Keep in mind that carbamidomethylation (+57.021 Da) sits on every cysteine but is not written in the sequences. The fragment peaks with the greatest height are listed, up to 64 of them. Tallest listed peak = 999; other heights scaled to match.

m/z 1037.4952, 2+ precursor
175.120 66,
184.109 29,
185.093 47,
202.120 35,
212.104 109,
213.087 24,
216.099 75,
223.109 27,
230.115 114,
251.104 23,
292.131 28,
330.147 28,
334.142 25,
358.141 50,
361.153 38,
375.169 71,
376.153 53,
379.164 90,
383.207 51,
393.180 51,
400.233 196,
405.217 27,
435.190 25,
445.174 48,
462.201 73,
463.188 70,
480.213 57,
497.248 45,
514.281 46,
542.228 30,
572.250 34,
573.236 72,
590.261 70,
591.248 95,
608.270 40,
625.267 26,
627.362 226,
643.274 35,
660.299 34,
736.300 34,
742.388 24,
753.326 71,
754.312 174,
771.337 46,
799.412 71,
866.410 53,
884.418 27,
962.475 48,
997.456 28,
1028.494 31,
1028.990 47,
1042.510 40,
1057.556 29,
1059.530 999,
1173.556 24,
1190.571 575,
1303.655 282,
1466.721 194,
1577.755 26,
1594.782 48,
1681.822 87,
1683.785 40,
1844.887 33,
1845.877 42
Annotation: {"175.120": "y(1) +R", "400.233": "y(4) +PGA", "514.281": "y(5) +N", "627.362": "y(6) +L", "742.388": "y(7) +D", "799.412": "y(8) +G", "962.475": "y(9) +Y", "1059.530": "y(10) +P", "1190.571": "y(11) +M", "1303.655": "y(12) +I", "1466.721": "y(13) +Y", "1594.782": "y(14) +Q", "1681.822": "y(15) +S", "1844.887": "y(16) +Y", "230.115": "b(2) +QT", "393.180": "b(3) +Y", "480.213": "b(4) +S", "608.270": "b(5) +Q", "771.337": "b(6) +Y", "884.418": "b(7) +I", "383.207": "y(4)-NH3", "497.248": "y(5)-NH3", "1042.510": "y(10)-NH3", "1577.755": "y(14)-NH3", "212.104": "b(2)-H2O", "213.087": "b(2)-NH3", "375.169": "b(3)-H2O", "376.153": "b(3)-NH3", "462.201": "b(4)-H2O", "463.188": "b(4)-NH3", "590.261": "b(5)-H2O", "591.248": "b(5)-NH3", "753.326": "b(6)-H2O", "754.312": "b(6)-NH3", "866.410": "b(7)-H2O", "997.456": "b(8)-H2O", "202.120": "a(2)", "1028.494": "parent-H2O++", "1028.990": "parent-NH3++", "216.099": "int. SQ", "223.109": "int. YS-CO", "251.104": "int. YS", "292.131": "int. QY", "361.153": "int. YSQ-H2O", "379.164": "int. YSQ", "405.217": "int. QYI", "542.228": "int. YSQY", "1845.877": "y(16) 13C"}
Putative IDs: {"QTYSQYIMPYGDLNPGAR": "99%"}
Mods: none
Formula: C92H136N24O29S
Theoretical neutral mass: 2072.9626 Da
Precursor mass error: +6.4 ppm
Explained intensity: 89%
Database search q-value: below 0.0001
From protein: Exuperantia (692812, Q2F6A0)
Observed mass: 2072.976 Da
Order not fixed by the main ion series: Q1-T2, P15-A17

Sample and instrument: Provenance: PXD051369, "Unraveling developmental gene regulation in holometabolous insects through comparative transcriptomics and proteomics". Species sampled: Bombyx mori. Experimental condition: material: whole animal; time: egg, freshly laid (white); stage: egg. Enzyme: trypsin. The fragmentation method was HCD, and the measurements were made on Orbitrap Exploris 480.